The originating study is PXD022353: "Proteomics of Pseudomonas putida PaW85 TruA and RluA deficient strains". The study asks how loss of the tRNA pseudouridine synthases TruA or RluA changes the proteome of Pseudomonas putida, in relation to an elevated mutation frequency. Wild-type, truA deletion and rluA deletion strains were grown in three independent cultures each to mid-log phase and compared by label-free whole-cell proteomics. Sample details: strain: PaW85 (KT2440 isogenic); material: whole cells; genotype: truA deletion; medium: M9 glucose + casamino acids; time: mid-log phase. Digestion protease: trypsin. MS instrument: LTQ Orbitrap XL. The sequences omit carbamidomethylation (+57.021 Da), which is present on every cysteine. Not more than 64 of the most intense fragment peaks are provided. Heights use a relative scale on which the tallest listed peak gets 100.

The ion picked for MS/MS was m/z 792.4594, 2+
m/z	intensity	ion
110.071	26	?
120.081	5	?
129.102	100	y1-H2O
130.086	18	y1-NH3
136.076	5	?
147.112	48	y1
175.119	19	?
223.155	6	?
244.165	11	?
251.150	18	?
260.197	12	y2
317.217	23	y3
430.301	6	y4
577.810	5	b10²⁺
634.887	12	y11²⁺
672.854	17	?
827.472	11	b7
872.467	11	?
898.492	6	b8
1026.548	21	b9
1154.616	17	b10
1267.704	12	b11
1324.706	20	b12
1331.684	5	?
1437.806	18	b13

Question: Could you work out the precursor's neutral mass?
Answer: First m/z − 1.00728, then × 2: 1582.904 Da.

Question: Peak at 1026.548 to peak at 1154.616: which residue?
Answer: The two peaks differ by 128.068; this matches glutamine (Q), residue mass 128.059.

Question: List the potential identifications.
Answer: SLDRELLAQQLGLK
Posterior probability: 0.99
Lower-ranked matches: nothing close